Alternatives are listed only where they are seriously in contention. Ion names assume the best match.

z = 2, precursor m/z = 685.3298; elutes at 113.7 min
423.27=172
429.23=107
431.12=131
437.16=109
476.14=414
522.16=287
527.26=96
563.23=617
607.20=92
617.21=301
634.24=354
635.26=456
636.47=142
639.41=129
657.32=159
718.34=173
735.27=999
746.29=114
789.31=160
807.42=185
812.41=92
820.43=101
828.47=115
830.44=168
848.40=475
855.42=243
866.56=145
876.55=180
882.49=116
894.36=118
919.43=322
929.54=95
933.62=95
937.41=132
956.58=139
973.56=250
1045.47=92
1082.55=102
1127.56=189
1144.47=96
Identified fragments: y3 +WDR 476.14 | y4 +S 563.23 | y5 +A 634.24 | y6 +T 735.27 | y7 +L 848.40 | y8 +A 919.43 | y9 +Y 1082.55 | b5 522.16 | b6 +L 635.26 | b8 +TA 807.42 | b9 +S 894.36 | b7-H2O 718.34 | b8-H2O 789.31 | b6-H2O or y5-NH3 617.21
Match: ATDYALTASWDR (99%)
Modified residues: none
Calculated mass: 1368.6310 Da
Share of listed intensity explained: 59%
Observed mass: 1368.645 Da
Order taken from the database: A1-D3, W10-R12

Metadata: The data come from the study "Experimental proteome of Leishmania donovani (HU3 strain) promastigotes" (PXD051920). In terms of species, the sample is from Leishmania donovani. Deep proteome profiling of Leishmania donovani HU3 promastigotes used for proteogenomic re-annotation of the genome, including new protein-coding genes, N-terminal extensions and post-translational modifications. A single cultured sample was digested by different procedures (S-Trap or in-gel, trypsin or chymotrypsin) and analysed by LC-MS/MS; there are no experimental groups. Conditions of this sample: strain: HU3; material: promastigote cells; time: mid-logarithmic growth phase; medium: RPMI with 10% fetal bovine serum and hemin. Enzyme used for proteolysis: trypsin. Note that the instrument was LTQ Orbitrap Velos. MS2 resolution: low (0.5 m/z tolerance).